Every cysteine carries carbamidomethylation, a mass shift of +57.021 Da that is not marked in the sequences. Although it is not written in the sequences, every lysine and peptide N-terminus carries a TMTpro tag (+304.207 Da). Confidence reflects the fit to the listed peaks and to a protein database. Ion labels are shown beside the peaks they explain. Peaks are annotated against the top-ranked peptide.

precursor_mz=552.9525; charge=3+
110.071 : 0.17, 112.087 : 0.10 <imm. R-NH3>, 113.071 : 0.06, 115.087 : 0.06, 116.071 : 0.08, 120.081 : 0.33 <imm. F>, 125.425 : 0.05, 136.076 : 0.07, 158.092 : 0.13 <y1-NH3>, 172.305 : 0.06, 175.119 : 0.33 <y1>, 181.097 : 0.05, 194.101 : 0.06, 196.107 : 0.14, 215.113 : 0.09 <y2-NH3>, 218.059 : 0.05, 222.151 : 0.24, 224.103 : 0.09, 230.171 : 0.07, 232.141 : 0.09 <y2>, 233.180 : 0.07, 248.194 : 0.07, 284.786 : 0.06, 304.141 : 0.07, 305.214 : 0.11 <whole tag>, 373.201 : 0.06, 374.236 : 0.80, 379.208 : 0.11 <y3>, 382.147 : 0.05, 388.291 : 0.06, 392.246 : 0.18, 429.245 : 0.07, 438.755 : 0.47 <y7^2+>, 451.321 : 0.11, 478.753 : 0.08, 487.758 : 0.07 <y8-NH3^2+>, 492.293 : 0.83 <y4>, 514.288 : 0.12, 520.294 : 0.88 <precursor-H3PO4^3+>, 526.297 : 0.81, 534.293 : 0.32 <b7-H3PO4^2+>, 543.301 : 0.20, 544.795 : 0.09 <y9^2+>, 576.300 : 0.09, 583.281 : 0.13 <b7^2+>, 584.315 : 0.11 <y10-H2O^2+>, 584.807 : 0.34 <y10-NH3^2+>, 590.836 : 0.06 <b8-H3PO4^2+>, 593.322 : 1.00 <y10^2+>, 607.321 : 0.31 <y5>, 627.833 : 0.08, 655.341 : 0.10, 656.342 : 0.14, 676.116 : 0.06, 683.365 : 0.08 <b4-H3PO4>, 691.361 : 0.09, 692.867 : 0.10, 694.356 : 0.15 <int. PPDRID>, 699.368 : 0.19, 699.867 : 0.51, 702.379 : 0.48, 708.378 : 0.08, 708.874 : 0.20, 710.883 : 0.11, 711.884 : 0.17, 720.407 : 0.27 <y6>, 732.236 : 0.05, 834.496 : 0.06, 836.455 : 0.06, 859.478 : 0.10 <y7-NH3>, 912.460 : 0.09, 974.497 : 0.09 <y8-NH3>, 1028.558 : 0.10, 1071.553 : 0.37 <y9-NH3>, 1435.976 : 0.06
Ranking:
1) S(ph)PPDRIDIFGR, probability 0.99
Modifications: phosphorylation on S1
Chemical formula: C64[13C]7H115N18[15N]2O23P
Monoisotopic mass: 1655.8357 Da
Mass error: -0.0 ppm
Cleavages seen: 9 of 10
Protein match: Arginine and glutamate-rich protein 1 (ARGLU1, Q9NWB6)
Observed mass: 1655.836 Da
Specificity: one end was not made by the enzyme
Residues whose order the peaks leave open: P3-D4

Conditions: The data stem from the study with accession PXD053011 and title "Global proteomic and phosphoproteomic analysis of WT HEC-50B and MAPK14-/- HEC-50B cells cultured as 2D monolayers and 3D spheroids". The sample is from Homo sapiens. The sample: strain: HEC-50B; material: cells; time: 12 days culture; extract: phosphopeptides (Fe-NTA enrichment); mixed conditions: wild type and MAPK14 knockout, 2D monolayer and 3D spheroid; fraction: 1. Protein digestion was performed with trypsin. Spectra were acquired by HCD fragmentation; the instrument was Orbitrap Exploris 480.